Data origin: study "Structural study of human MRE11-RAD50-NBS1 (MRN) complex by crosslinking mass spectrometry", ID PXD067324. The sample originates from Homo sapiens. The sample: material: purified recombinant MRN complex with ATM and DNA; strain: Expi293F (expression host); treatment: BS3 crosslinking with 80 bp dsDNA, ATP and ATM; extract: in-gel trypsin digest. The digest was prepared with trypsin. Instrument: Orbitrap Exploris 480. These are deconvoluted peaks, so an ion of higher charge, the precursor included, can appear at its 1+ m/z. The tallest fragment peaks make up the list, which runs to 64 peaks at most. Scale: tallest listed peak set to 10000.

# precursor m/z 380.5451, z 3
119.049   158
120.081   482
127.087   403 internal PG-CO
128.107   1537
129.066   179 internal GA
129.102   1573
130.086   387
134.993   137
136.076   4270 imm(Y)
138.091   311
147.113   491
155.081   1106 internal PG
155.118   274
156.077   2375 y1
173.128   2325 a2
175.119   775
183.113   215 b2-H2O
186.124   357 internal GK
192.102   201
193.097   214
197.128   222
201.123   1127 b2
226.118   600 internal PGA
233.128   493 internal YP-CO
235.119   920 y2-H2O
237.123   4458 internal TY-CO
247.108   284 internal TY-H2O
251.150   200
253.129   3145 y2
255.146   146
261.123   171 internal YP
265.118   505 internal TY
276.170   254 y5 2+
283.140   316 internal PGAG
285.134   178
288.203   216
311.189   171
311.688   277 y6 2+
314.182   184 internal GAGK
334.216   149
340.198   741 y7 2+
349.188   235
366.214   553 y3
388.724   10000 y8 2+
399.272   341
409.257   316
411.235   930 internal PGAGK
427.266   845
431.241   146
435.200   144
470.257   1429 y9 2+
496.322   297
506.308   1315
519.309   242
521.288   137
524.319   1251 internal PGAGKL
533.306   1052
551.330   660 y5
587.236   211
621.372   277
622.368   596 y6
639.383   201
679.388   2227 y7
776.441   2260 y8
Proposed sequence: VTYPGAGKLPH (confidence 99%)
Modified residues: none
Calculated mass: 1138.6135 Da
Mass error: -0.0 ppm
Share of listed intensity explained: 77%
Source protein: Nibrin (NBN, O60934)
Residues: 691-701
Protein's organism: Homo sapiens
Specificity: one end was not made by the enzyme